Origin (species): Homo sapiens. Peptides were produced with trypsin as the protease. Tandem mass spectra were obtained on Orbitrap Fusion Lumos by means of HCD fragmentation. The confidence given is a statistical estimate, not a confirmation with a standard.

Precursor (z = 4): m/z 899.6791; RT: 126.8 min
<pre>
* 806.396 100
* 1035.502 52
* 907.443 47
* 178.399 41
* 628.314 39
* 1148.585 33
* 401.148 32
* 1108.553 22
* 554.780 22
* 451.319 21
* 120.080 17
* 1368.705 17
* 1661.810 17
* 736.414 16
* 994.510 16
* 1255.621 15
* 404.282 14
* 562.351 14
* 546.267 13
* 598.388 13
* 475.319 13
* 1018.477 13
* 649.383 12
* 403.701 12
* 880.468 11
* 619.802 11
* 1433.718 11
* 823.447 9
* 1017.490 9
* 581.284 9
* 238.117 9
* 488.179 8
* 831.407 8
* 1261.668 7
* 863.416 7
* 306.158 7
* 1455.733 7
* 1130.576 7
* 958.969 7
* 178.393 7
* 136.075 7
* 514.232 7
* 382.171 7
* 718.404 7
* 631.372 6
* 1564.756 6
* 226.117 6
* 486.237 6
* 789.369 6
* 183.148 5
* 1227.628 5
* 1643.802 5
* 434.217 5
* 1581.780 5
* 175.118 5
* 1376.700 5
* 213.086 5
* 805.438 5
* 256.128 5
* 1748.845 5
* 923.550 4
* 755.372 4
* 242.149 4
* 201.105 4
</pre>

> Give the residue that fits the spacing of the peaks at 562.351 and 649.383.
They sit 87.032 apart, and that matches serine (S) (residue mass 87.032).

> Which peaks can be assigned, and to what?
- y1, 175.118
- y2, 306.158
- y3, 434.217
- y4, 581.284
- y6, 806.396
- y6++, 403.701
- y7, 907.443
- y8, 1035.502
- y9, 1148.585
- y10, 1261.668
- y11, 1376.700
- y12, 1433.718
- y13, 1564.756
- y14, 1661.810
- y14++, 831.407
- y15, 1748.845
- y17++, 958.969
- b1, 404.282
- b2, 475.319
- b3, 562.351
- b4, 649.383
- b5, 736.414
- b6, 823.447
- b7, 880.468
- b8, 994.510
- b9, 1108.553
- b10, 1255.621
- b11, 1368.705
- b12, 1455.733
- y6-NH3, 789.369
- y8-H2O, 1017.490
- y8-NH3, 1018.477
- y9-H2O, 1130.576
- y14-H2O, 1643.802
- b4-H2O, 631.372
- b5-H2O, 718.404
- b6-H2O, 805.438
- b14-H3PO4, 1581.780
- a10, 1227.628
- int PQ, 226.117
- int PAS-H2O, 238.117
- int LQ, 242.149
- int PAS, 256.128
- int PMGD, 401.148
- int PMGDI, 514.232
- immonium F, 120.080

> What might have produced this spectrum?
(+304.21)-VASSSSGNNFLSGS(+79.97)PASPMGDILQTPQFQMR - good

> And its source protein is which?
Nuclear mitotic apparatus protein 1 (NUMA1, Q14980), residues 187 to 217.

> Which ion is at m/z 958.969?
m/z 958.969 is identified as y17++, representing the last 17 residues (PASPMGDILQTPQFQMR), charge 2+.

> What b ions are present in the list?
b1, b2, b3, b4, b5, b6, b7, b8, b9, b10, b11 and b12.

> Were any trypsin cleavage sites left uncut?
No.